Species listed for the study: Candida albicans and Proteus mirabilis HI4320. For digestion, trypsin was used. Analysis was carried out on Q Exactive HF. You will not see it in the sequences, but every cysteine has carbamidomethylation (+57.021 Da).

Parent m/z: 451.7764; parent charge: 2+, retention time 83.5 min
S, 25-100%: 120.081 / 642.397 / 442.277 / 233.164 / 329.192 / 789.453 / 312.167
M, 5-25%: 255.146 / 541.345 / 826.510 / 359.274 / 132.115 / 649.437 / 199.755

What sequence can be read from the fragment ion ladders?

A neutral mass of 901.538 Da follows from the precursor at m/z 451.7764 with charge 2+.

The y ladder begins at 19.018 (water plus a proton) and is read from the C-terminus:
y ion 329.192: +310.174 = residues left unassigned
y ion 442.277: +113.085 = L/I
y ion 541.345: +99.068 = V
y ion 642.397: +101.052 = T
y ion 789.453: +147.056 = F
What remains between the final y ion and the whole peptide (MH+)? 113.09 = L/I

Result: LFTVL<310.174>, incomplete where a mass is shown. L stands for leucine or isoleucine, which have the same mass.

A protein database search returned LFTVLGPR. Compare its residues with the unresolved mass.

The gap of 310.174 is GPR, calculated 310.175.
Peptide mass: 901.539 Da (calculated).

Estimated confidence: confident
Ion assignments: F immonium 120.081, y6 642.397, y4 442.277, a2 233.164, y3 329.192, y7 789.453, y3-17 312.167, y2-17 255.146, y5 541.345